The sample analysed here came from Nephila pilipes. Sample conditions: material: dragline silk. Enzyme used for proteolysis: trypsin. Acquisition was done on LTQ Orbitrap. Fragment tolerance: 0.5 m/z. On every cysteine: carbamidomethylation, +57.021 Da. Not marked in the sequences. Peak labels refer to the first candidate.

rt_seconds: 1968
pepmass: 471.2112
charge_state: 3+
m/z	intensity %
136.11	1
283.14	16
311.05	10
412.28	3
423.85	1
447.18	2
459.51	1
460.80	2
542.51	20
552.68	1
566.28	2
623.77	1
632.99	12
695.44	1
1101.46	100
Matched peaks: 136.11 = imm Y | 283.14 = a2 | 311.05 = b2 | 412.28 = y7^2+ | 447.18 = y4-H2O | 542.51 = y9-H2O^2+ | 566.28 = y5 | 632.99 = y10^2+ | 695.44 = y6 | 1101.46 = y9
Suggested sequence: FYYDKETGTCK (confidence 99%)
Formula: C63H90N14O21S; Matched intensity: 96%; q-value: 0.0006; Protein: Kunitz-type serine protease inhibitor A (NCL1_58485, A0A8X6TP97); Order taken from the database: Y3-D4, T7-K11